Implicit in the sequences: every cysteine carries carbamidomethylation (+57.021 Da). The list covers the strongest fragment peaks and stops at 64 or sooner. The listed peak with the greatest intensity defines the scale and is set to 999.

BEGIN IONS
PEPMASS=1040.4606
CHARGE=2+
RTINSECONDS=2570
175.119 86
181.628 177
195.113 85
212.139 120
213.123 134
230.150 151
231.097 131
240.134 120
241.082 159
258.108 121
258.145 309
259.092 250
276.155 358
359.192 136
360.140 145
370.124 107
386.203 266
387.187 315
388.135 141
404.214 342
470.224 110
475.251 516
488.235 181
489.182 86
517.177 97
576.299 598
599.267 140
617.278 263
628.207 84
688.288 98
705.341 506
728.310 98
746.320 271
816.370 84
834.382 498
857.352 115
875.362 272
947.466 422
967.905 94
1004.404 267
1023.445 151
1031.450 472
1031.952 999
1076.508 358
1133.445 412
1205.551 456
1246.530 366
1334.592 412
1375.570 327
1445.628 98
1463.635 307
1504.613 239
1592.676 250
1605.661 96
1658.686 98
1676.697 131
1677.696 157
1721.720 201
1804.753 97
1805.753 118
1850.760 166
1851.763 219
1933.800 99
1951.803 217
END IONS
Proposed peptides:
1. KTEEEEEEELEETAQEK (confident, 99%)
Elemental formula: C84H134N20O41
Calculated monoisotopic mass: 2078.9015 Da
Neutral mass: 2078.907 Da
Residues the ladder does not order: none
Peaks accounted for: 212.139 -> b2-H2O | 213.123 -> b2-NH3 | 230.150 -> b2 | 231.097 -> int. TE | 241.082 -> int. EE-H2O | 258.108 -> int. QE | 258.145 -> y2-H2O | 259.092 -> int. EE | 276.155 -> y2 | 359.192 -> b3 | 360.140 -> int. TEE | 370.124 -> int. EEE-H2O | 386.203 -> y3-H2O | 387.187 -> y3-NH3 | 388.135 -> int. EEE | 404.214 -> y3 | 470.224 -> b4-H2O | 475.251 -> y4 | 488.235 -> b4 | 489.182 -> int. TEEE | 517.177 -> int. EEEE | 576.299 -> y5 | 599.267 -> b5-H2O | 617.278 -> b5 | 688.288 -> b11++ | 705.341 -> y6 | 728.310 -> b6-H2O | 746.320 -> b6 | 816.370 -> y7-H2O | 834.382 -> y7 | 857.352 -> b7-H2O | 875.362 -> b7 | 947.466 -> y8 | 1004.404 -> b8 | 1031.450 -> prec-H2O++ | 1031.952 -> prec-NH3++ | 1076.508 -> y9 | 1133.445 -> b9 | 1205.551 -> y10 | 1246.530 -> b10 | 1334.592 -> y11 | 1375.570 -> b11 | 1445.628 -> y12-H2O | 1463.635 -> y12 | 1504.613 -> b12 | 1592.676 -> y13 | 1605.661 -> b13 | 1658.686 -> b14-H2O | 1676.697 -> b14 | 1677.696 -> b14 iso1 | 1721.720 -> y14 | 1804.753 -> b15 | 1805.753 -> b15 iso1 | 1850.760 -> y15 | 1851.763 -> y15 iso1 | 1933.800 -> b16 | 1951.803 -> y16

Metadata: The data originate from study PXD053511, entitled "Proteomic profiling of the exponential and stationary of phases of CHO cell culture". Taxon: Cricetulus griseus. The proteins underwent trypsin digestion. Fragmentation by HCD; spectra measured on Orbitrap Eclipse.